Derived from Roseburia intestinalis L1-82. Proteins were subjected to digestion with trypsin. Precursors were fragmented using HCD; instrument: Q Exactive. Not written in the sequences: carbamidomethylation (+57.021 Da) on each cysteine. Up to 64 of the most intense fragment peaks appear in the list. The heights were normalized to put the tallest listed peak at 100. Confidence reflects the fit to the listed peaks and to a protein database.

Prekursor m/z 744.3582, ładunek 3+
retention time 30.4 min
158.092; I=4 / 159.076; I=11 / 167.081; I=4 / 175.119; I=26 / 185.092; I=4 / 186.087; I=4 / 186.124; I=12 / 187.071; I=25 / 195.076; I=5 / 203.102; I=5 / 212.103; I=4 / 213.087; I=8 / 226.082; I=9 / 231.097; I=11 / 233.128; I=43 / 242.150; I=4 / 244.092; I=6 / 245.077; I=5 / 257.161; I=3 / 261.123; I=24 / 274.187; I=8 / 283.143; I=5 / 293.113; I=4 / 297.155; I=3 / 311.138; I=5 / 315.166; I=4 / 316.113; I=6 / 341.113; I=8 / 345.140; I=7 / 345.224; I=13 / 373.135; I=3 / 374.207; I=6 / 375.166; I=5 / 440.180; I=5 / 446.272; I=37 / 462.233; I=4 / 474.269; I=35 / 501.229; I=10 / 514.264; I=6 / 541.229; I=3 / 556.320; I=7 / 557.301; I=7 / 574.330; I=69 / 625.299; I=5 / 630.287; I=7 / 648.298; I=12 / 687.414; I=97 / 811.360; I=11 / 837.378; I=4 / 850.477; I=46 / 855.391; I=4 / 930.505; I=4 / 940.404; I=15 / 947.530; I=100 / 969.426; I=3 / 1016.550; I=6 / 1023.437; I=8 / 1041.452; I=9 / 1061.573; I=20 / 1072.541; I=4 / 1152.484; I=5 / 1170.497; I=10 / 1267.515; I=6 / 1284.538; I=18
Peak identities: 175.119: y_1 +R, 274.187: y_2 +V, 345.224: y_3 +A, 446.272: y_4 +T, 574.330: y_5 +Q, 687.414: y_6 +L, 850.477: y_7 +Y, 947.530: y_8 +P, 474.269: y_8++, 1061.573: y_9 +N, 187.071: b_2 +AD, 316.113: b_3 +E, 373.135: b_4 +G, 501.229: b_5 +K, 648.298: b_6 +F, 811.360: b_7 +Y, 940.404: b_8 +E, 1041.452: b_9 +T, 1170.497: b_10 +E, 1284.538: b_11 +N, 158.092: y_1-NH3, 257.161: y_2-NH3, 556.320: y_5-H2O, 557.301: y_5-NH3, 930.505: y_8-NH3, 630.287: b_6-H2O, 1023.437: b_9-H2O, 1152.484: b_10-H2O, 1267.515: b_11-NH3, 159.076: a_2, 345.140: a_4, 186.124: internal GK, 203.102: internal ET-CO, 212.103: internal NP, 213.087: internal ET-H2O, 226.082: internal EN-H2O, 231.097: internal ET, 233.128: internal PY-CO, 242.150: internal LQ, 244.092: internal EN, 245.077: internal DE, 261.123: internal PY, 283.143: internal FY-CO, 293.113: internal YE, 297.155: internal EGK-H2O, 311.138: internal FY, 315.166: internal EGK, 374.207: internal PYL, 375.166: internal NPY, 440.180: internal FYE, 462.233: internal EGKF, 541.229: internal FYET
Peptide matches:
#1 ADEGKFYETENPYLQTAVR, 99%
Mods: none
Chemical formula: C99H147N25O34
Theoretical neutral mass: 2230.0542 Da
Precursor error: -0.7 ppm
Bonds covered: 17 of 18
Protein match: Iron-sulfur cluster carrier protein (apbC, A0AAQ2Z8T2)
Protein positions: 259-277
Species: Roseburia intestinalis
Residues the ladder does not order: A1-D2